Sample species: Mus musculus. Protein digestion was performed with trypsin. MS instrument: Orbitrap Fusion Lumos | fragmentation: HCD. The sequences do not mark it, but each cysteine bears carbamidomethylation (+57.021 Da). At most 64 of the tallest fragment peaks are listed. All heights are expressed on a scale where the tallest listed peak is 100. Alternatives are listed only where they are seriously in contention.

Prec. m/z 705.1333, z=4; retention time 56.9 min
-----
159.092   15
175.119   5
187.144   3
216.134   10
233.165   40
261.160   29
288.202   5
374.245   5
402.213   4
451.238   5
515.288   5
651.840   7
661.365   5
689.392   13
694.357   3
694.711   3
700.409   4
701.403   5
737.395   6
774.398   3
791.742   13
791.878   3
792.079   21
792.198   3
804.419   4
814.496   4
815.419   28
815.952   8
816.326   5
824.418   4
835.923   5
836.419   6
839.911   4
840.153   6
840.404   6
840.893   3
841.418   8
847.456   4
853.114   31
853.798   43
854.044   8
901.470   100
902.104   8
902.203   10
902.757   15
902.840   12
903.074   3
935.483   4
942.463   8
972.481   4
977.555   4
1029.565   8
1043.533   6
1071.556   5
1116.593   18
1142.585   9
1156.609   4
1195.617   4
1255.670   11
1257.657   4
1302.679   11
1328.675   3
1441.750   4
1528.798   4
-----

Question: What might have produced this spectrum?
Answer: LFIAYQGRPTPTAVWSKPDSNLSIR (0.99)

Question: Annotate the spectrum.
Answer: 159.09 = immonium W, 175.12 = y1, 216.13 = int(SK), 233.17 = a2, 261.16 = b2, 288.20 = y2, 374.25 = b3, 402.21 = int(WSK), 451.24 = y8++, 515.29 = y9++, 651.84 = y11++, 689.39 = y6, 694.71 = y19+++, 737.40 = y20+++, 791.74 = y21+++, 792.08 = y21+++ iso1, 804.42 = y7, 815.42 = y22+++, 853.11 = y23+++, 901.47 = y8, 1029.57 = y9, 1116.59 = y10, 1156.61 = b21-H2O++, 1302.68 = y11, 1328.68 = b12-NH3